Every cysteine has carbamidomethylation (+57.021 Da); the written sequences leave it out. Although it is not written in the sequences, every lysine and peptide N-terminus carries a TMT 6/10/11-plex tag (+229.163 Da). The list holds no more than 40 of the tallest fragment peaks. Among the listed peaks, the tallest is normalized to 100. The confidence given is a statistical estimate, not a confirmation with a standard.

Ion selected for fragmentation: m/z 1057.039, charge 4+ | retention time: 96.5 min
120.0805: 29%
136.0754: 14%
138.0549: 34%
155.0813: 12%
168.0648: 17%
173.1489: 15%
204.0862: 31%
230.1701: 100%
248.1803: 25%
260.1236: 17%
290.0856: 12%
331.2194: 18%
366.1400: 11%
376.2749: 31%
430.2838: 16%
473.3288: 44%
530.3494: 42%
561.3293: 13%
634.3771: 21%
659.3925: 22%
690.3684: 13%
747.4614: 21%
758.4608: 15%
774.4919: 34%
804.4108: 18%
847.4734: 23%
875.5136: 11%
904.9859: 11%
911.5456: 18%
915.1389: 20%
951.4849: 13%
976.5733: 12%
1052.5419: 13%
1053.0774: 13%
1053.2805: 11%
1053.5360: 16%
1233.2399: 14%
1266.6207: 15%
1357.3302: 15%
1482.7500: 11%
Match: TVMENFVAFVDKCCAADDKEACFAVEGPK
Assignment confidence: confident
Mods: only the fixed ones
Chemical formula: C174[13C]16H298N40[15N]4O55S4
Monoisotopic mass: 4224.1175 Da
Matched intensity: 58%
Source protein: Albumin (ALB, P02769)
Location: 569-597
Order not shown by the fragments: V7-D11, K12-D17, K19-C22, F23-A24
What each peak is:
120.0805: imm(F)
155.0813: int(GP)
230.1701: intact tag
331.2194: b1
376.2749: y1
430.2838: b2
473.3288: y2
530.3494: y3
561.3293: b3
659.3925: y4
690.3684: b4
758.4608: y5
804.4108: b5
847.4734: y11^2
904.9859: y12^2
915.1389: y18^3
951.4849: b6
976.5733: y7
1052.5419: precursor-18^4
1266.6207: b18^2
1482.7500: b11

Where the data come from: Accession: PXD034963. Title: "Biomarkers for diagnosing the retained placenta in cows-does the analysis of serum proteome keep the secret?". Sample from Bos taurus. Sample details: material: serum; time: 12-24 h after calving; mixed groups: retained placenta and physiologic puerperium samples plus pooled internal standard. Peptides were produced with trypsin as the protease. Mass spectrometer used: Q Exactive.